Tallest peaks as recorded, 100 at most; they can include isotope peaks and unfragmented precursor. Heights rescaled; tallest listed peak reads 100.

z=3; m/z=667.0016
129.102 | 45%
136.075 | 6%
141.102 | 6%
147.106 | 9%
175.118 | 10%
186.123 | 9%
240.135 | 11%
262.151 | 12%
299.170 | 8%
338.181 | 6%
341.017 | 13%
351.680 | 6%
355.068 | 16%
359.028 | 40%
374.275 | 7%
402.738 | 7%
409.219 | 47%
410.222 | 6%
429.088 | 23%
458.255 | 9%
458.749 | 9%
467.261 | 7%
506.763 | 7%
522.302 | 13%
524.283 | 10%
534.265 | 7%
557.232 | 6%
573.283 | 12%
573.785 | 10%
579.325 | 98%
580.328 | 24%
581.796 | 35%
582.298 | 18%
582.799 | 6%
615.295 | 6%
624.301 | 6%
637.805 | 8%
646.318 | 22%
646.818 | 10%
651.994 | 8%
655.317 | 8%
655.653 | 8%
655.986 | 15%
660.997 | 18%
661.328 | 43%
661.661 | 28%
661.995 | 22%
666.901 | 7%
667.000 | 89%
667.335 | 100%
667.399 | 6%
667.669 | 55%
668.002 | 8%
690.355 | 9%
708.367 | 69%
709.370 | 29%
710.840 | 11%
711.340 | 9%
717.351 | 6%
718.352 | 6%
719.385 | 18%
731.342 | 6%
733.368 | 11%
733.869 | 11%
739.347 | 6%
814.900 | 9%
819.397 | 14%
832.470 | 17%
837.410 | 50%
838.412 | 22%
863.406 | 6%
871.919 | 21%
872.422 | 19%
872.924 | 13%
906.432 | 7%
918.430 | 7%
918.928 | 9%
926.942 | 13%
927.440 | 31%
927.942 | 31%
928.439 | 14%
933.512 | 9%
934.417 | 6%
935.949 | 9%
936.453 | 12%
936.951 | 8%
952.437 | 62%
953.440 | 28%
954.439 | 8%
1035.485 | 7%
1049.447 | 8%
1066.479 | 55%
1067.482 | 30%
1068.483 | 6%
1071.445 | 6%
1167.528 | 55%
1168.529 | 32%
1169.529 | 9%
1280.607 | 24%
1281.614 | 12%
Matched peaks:
| m/z | ion |
|---|---|
| 136.075 | Y immonium |
| 175.118 | y1 |
| 240.135 | b2-17 |
| 262.151 | y2 |
| 351.680 | b5-17^2 |
| 409.219 | y3 |
| 410.222 | y3 M+1 |
| 458.255 | b7-18^2 |
| 458.749 | b7-17^2 |
| 467.261 | b7^2 |
| 522.302 | y4 |
| 524.283 | b8^2 |
| 534.265 | b4 |
| 573.283 | b9-17^2 |
| 573.785 | b9-17^2 M+1 |
| 579.325 | y5 |
| 580.328 | y5 M+1 |
| 581.796 | b9^2 |
| 582.298 | b9^2 M+1 |
| 582.799 | b9^2 M+2 |
| 624.301 | y15^3 |
| 637.805 | b10-17^2 |
| 646.318 | b10^2 |
| 646.818 | b10^2 M+1 |
| 660.997 | p-18^3 |
| 661.328 | p-17^3 |
| 661.661 | p-17^3 M+1 |
| 661.995 | p-17^3 M+2 |
| 667.000 | p^3 |
| 667.335 | p^3 M+1 |
| 667.669 | p^3 M+2 |
| 668.002 | p^3 M+3 |
| 690.355 | y6-18 |
| 708.367 | y6 |
| 709.370 | y6 M+1 |
| 710.840 | b11^2 |
| 711.340 | b11^2 M+1 |
| 719.385 | b5 |
| 733.368 | y12^2 |
| 733.869 | y12^2 M+1 |
| 739.347 | b12^2 |
| 814.900 | y13^2 |
| 819.397 | y7-18 |
| 832.470 | b6 |
| 837.410 | y7 |
| 838.412 | y7 M+1 |
| 863.406 | y14-17^2 |
| 871.919 | y14^2 |
| 872.422 | y14^2 M+1 |
| 872.924 | y14^2 M+2 |
| 926.942 | y15-18^2 |
| 927.440 | y15-17^2 |
| 927.942 | y15-17^2 M+1 |
| 928.439 | y15-17^2 M+2 |
| 933.512 | b7 |
| 934.417 | y8-18 |
| 935.949 | y15^2 |
| 936.453 | y15^2 M+1 |
| 936.951 | y15^2 M+2 |
| 952.437 | y8 |
| 953.440 | y8 M+1 |
| 954.439 | y8 M+2 |
| 1049.447 | y9-17 |
| 1066.479 | y9 |
| 1067.482 | y9 M+1 |
| 1068.483 | y9 M+2 |
| 1167.528 | y10 |
| 1168.529 | y10 M+1 |
| 1169.529 | y10 M+2 |
| 1280.607 | y11 |
| 1281.614 | y11 M+1 |
Best candidate: KQNYK(cam)LTNDEEGIFSR (fairly high)
Modified residues: carbamidomethylation on K5
Elemental formula: C86H135N25O30
Matched intensity: 83%
Cleavages seen: 15 of 15
From protein: Condensin complex subunit 3 (YCG1, Q06680)
Residues: 98-113
Species: Saccharomyces cerevisiae
Observed mass: 1997.983 Da

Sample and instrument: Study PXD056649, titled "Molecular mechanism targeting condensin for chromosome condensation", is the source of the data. Sample: Saccharomyces cerevisiae. Recorded for this sample: material: recombinant Sgo1 (350-590) with Ycg1 (6-932, delta 499-555)-Brn1 (384-529); treatment: BS3 crosslinking; extract: gel band, trypsin digest. The proteins had been digested by trypsin. The experiment used Orbitrap Fusion Lumos as its mass spectrometer.